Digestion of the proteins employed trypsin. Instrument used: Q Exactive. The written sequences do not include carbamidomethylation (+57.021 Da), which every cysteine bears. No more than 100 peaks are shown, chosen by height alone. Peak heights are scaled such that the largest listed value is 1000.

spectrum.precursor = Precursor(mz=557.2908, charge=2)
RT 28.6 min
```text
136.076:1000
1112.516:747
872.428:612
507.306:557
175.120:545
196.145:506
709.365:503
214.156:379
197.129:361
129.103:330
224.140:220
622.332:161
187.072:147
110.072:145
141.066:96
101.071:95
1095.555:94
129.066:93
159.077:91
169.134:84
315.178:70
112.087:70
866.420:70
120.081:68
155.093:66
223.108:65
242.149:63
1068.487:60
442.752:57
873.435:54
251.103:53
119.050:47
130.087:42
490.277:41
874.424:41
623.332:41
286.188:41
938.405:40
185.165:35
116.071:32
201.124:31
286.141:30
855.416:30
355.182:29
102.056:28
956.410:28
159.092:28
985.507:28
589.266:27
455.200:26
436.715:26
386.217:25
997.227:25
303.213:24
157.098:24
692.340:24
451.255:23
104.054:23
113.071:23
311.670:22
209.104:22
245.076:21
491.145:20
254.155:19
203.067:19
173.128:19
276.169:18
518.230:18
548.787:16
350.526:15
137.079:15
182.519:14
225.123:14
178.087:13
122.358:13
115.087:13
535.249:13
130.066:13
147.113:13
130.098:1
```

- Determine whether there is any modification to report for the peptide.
  Modifications to report: none.

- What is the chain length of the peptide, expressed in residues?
  Its length is 9 residues.

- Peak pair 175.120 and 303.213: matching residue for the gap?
  Spacing 128.093 -> lysine (K), residue mass 128.095.

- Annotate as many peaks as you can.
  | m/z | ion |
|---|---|
| 175.120 | y1 +R |
| 303.213 | y2 +K |
| 507.306 | y4 +GF |
| 254.155 | y4²⁺ |
| 622.332 | y5 +D |
| 311.670 | y5²⁺ |
| 709.365 | y6 +S |
| 355.182 | y6²⁺ |
| 872.428 | y7 +Y |
| 436.715 | y7²⁺ |
| 985.507 | y8 +L |
| 242.149 | b2 +QL |
| 286.188 | y2-NH3 |
| 490.277 | y4-NH3 |
| 692.340 | y6-NH3 |
| 855.416 | y7-NH3 |
| 224.140 | b2-H2O |
| 225.123 | b2-NH3 |
| 589.266 | b5-H2O |
| 101.071 | a1 |
| 214.156 | a2 |
| 203.067 | internal SD |
| 223.108 | internal YS-CO |
| 251.103 | internal YS |
| 276.169 | internal FK |
| 112.087 | immonium R-NH3 |
| 120.081 | immonium F |
| 136.076 | immonium Y |
| 137.079 | immonium Y M+1 |
| 623.332 | y5 M+1 |
| 873.435 | y7 M+1 |

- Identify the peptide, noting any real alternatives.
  {"QLYSDGFKR": "very high"}

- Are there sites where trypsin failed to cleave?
  Number missed: 1, directly after K8.

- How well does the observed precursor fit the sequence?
  Calculation gives m/z 557.2880, hence an error of +5.0 ppm.